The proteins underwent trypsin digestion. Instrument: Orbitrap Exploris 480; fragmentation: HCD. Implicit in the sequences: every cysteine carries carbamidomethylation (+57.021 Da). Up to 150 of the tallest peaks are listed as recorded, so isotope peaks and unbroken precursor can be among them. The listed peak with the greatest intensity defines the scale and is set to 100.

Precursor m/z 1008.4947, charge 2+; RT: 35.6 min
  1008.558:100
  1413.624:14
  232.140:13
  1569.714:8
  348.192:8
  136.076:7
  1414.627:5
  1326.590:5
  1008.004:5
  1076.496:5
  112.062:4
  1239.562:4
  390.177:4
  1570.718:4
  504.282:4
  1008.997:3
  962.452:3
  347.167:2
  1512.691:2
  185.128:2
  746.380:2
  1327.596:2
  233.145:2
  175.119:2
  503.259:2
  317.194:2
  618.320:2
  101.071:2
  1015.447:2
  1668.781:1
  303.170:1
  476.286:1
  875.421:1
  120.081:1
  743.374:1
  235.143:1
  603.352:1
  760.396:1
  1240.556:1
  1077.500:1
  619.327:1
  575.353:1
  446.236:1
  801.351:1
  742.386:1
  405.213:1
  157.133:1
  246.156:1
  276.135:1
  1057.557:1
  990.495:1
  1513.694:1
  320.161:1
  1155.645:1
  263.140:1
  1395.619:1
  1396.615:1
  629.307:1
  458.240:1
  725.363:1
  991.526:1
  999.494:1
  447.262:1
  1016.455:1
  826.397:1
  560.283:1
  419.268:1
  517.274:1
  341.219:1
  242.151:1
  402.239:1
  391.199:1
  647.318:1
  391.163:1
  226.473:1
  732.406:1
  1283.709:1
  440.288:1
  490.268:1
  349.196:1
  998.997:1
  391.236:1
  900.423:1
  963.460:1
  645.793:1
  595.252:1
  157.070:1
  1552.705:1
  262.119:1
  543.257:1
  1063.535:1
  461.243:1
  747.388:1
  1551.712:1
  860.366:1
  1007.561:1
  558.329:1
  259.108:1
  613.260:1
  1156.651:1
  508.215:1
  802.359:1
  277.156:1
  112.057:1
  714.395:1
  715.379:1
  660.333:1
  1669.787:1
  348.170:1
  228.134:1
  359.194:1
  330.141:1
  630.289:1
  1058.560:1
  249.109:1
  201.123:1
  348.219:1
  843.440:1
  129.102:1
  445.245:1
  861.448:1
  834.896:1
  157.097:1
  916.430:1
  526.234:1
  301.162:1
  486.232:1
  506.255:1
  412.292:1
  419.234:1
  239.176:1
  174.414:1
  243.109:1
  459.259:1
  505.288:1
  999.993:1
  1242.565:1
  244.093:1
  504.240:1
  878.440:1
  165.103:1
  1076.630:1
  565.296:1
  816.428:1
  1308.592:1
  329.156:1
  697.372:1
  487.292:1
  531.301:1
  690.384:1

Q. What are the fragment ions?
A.
175.119	y1 +R
246.156	y2 +A
317.194	y3 +A
446.236	y4 +E
517.274	y5 +A
618.320	y6 +T
746.380	y7 +Q
875.421	y8 +E
962.452	y9 +S
1076.496	y10 +N
1239.562	y11 +Y
1326.590	y12 +S
1413.624	y13 +S
1512.691	y14 +V
1569.714	y15 +G
1668.781	y16 +V
834.896	y16 2+
916.430	y17 2+ +Y
185.128	b2 +AL
348.192	b3 +Y
447.262	b4 +V
504.282	b5 +G
603.352	b6 +V
690.384	b7 +S
1308.592	y12-H2O
1395.619	y13-H2O
1551.712	y15-H2O
157.133	a2
419.268	a4
476.286	a5
575.353	a6
129.102	int. VG-CO
157.097	int. VG
235.143	int. YV-CO
263.140	int. YV
277.156	int. LY
320.161	int. YVG
101.071	imm Q
136.076	imm Y
349.196	b3 isotope
505.288	b5 isotope
619.327	y6 isotope
747.388	y7 isotope
963.460	y9 isotope
1077.500	y10 isotope
1240.556	y11 isotope
1327.596	y12 isotope
1396.615	y13-H2O isotope
1414.627	y13 isotope
1513.694	y14 isotope
1552.705	y15-H2O isotope
1570.718	y15 isotope
1669.787	y16 isotope

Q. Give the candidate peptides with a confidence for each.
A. ALYVGVSSYNSEQTAEAAR
Match probability: 0.90

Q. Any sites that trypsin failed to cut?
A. No missed sites.

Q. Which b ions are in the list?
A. b2, b3, b4, b5, b6 and b7.